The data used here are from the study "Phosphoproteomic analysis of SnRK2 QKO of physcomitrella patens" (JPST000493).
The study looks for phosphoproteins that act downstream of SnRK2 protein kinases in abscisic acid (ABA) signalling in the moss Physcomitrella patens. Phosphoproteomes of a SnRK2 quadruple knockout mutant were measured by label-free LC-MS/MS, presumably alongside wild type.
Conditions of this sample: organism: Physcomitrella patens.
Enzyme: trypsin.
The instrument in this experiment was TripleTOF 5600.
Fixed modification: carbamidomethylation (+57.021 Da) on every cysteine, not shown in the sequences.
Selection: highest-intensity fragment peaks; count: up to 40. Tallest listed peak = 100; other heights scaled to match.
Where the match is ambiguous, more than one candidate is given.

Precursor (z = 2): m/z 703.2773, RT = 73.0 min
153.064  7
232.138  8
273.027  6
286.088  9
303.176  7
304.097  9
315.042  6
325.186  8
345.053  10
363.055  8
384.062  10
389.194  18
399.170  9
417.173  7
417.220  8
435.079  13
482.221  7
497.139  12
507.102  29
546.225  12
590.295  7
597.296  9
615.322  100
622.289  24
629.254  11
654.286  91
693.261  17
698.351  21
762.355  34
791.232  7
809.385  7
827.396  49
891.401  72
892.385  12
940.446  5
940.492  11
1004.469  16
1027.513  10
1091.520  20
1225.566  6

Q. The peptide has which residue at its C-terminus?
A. It is arginine (R).

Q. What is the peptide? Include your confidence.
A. S(ph)M(ox)SIEM(ox)PTNAGR, firm

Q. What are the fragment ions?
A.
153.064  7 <?>
232.138  8 <y2>
273.027  6 <?>
286.088  9 <?>
303.176  7 <y3>
304.097  9 <b3-98>
315.042  6 <b2>
325.186  8 <?>
345.053  10 <?>
363.055  8 <?>
384.062  10 <b3-18>
389.194  18 <?>
399.170  9 <?>
417.173  7 <b4-98>
417.220  8 <y4>
435.079  13 <?>
482.221  7 <?>
497.139  12 <b4-18>
507.102  29 <?>
546.225  12 <b5-98>
590.295  7 <?>
597.296  9 <?>
615.322  100 <y6>
622.289  24 <?>
629.254  11 <?>
654.286  91 <p-98^2+>
693.261  17 <b6-98>
698.351  21 <?>
762.355  34 <y7>
791.232  7 <b6>
809.385  7 <?>
827.396  49 <y8-64>
891.401  72 <y8>
892.385  12 <?>
940.446  5 <?>
940.492  11 <?>
1004.469  16 <y9>
1027.513  10 <y10-64>
1091.520  20 <y10>
1225.566  6 <?>

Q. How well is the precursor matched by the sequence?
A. From the calculated m/z, 703.2780, an error of -1.0 ppm follows.

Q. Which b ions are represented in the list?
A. b2 and b6.

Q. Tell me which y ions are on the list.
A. y2, y3, y4, y6, y7, y8, y9 and y10.